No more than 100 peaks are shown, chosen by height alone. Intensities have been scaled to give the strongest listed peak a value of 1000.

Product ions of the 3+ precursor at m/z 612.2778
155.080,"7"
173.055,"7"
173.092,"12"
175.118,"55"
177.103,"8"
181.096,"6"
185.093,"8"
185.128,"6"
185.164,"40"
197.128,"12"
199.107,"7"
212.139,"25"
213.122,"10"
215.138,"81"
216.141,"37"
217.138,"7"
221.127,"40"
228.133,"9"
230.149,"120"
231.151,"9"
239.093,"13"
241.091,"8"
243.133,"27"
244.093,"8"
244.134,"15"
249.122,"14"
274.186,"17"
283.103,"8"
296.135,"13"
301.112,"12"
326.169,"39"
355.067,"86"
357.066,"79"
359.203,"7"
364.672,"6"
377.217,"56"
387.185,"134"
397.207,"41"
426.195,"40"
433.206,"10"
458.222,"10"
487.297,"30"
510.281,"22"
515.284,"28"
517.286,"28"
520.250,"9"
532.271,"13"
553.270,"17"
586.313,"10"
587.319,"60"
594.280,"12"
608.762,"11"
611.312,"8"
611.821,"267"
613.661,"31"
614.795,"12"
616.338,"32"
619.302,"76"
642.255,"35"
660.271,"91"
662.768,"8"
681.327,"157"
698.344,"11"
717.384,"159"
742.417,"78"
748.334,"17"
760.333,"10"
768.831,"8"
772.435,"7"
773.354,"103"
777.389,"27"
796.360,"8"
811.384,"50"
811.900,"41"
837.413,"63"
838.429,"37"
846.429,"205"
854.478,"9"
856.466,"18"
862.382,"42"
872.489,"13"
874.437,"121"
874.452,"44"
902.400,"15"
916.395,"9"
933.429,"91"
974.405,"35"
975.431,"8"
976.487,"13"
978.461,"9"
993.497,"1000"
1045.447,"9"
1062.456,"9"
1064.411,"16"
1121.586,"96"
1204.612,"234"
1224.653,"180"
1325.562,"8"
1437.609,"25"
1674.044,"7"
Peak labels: 175.118 = y1, 274.186 = y2, 532.271 = y4, 619.302 = y5, 748.334 = y6, 862.382 = y7, 933.429 = y8, 1062.456 = y9, 296.135 = b2, 660.271 = b5, 773.354 = b6, 387.185 = b6²⁺, 902.400 = b7, 608.762 = b10²⁺, 916.395 = y8-NH3, 1045.447 = y9-NH3, 642.255 = b5-H2O
Candidates, best first:
  [+57.0215]-THYSNIEANESEEVR	uncertain, 50%
  TH[+57.0215]YSNIEANESEEVR	outside chance, 20%

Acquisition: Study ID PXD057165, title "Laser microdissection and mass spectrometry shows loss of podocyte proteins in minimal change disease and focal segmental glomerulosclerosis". Sampled organism(s): Homo sapiens. The sample: material: kidney glomeruli (laser-microdissected, FFPE biopsy); clinical group: control (time zero kidney transplant). Digestion of the proteins employed trypsin. Measured on Q Exactive.